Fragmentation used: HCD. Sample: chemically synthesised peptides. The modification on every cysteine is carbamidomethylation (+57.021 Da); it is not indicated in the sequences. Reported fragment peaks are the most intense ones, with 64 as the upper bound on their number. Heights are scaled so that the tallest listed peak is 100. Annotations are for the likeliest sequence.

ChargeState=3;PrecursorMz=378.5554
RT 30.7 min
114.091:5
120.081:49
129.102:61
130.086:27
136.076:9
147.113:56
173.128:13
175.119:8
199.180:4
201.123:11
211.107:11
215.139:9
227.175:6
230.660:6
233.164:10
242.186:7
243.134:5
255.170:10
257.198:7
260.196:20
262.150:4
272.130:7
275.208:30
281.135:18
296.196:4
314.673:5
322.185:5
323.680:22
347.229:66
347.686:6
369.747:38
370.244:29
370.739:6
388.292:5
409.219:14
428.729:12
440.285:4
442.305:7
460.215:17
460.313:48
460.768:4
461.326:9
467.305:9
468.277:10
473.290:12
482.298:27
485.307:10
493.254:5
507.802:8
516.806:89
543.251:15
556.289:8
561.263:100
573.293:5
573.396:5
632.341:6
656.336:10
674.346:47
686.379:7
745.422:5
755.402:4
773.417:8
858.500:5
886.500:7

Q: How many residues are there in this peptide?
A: 10 residues in total.

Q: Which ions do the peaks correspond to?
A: 147.11: y1 +K; 260.20: y2 +L; 347.23: y3 +S; 460.31: y4 +L; 230.66: y4 2+; 573.40: y5 +I; 473.29: y8 2+ +RTD; 516.81: y9 2+ +S; 561.26: b5; 281.14: b5 2+; 674.35: b6 +I; 129.10: y1-H2O; 130.09: y1-NH3; 242.19: y2-H2O; 442.31: y4-H2O; 507.80: y9-H2O 2+; 543.25: b5-H2O; 272.13: b5-H2O 2+; 656.34: b6-H2O; 428.73: b8-H2O 2+; 173.13: int. LS-CO; 199.18: int. IL-CO; 201.12: int. LS; 227.18: int. IL; 460.22: int. SRTD

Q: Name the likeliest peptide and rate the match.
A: TSRTDILSLK (prob. 98%)

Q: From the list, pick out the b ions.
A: b5 and b6.

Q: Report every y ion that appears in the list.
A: y1, y2, y3, y4, y5, y8 and y9.

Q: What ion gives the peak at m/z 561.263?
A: The ion b5 accounts for m/z 561.263: the first 5 residues (TSRTD), charge 1+.

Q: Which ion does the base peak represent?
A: m/z 561.263 is assigned as b5, that is, the first 5 residues (TSRTD), charge 1+.